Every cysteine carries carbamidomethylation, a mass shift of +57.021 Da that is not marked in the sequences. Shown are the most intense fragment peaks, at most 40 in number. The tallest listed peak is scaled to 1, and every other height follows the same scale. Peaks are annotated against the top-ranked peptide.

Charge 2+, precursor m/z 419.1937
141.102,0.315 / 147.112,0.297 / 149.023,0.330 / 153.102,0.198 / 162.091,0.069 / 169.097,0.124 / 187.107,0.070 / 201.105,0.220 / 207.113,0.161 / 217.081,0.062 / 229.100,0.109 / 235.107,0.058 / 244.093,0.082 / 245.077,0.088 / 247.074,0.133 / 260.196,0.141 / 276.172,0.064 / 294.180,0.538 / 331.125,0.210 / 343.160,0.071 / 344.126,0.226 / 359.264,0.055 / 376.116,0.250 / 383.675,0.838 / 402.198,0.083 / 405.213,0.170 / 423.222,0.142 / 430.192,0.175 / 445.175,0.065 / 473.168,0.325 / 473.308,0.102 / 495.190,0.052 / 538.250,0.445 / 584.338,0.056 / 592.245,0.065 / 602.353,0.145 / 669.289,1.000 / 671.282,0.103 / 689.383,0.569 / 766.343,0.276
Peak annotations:
m/z 147.112: y1 +K
m/z 294.180: y2 +F
m/z 423.222: y3 +E
m/z 538.250: y4 +D
m/z 669.289: y5 +M
m/z 766.343: y6 +P
m/z 383.675: y6²⁺
m/z 169.097: b2 +AP
m/z 276.172: y2-H2O
m/z 405.213: y3-H2O
m/z 141.102: a2
m/z 201.105: internal-PM-CO
m/z 217.081: internal-DE-CO
m/z 229.100: internal-PM
m/z 245.077: internal-DE
m/z 247.074: internal-MD
m/z 344.126: internal-PMD
m/z 376.116: internal-MDE
m/z 473.168: internal-PMDE
Peptide matches:
* APMDEFK: high, 99%
Monoisotopic mass: 836.3738 Da | Intensity explained: 66% | Bond coverage: 6 of 6 | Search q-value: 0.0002 | Precursor neutral mass: 836.373 Da
Probably co-isolated: FSENVLK, charge 2, m/z 418.73; its peaks: b2 235.107, y2 260.196, y3 359.264, y4 473.308, y5 602.353, y6 689.383

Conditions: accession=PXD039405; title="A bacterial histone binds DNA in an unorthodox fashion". Conditions of this sample: organism: Bdellovibrio bacteriovorus; material: cells; extract: whole cell extract; method: Q Exactive, HCD, 120 min gradient. Protein cleavage by trypsin. Peptide fragmentation: HCD.